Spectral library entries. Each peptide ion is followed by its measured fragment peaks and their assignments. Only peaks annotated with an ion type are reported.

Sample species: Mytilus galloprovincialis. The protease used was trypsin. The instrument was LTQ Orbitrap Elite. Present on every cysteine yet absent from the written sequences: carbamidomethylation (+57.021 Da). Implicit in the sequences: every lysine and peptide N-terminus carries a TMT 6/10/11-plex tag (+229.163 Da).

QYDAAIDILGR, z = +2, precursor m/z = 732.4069
136.076 108 imm(Y)
158.092 123 y1-NH3
175.119 122 y1
215.114 133 y2-NH3
230.170 434 whole tag
328.198 178 y3-NH3
330.234 212 a1
345.223 100 y3
358.228 196 b1
458.308 513 y4
636.318 229 b3
707.356 180 b4
778.392 350 b5
828.492 549 y8
943.523 159 y9
1006.503 999 b7
1106.578 294 y10
Conf.: confident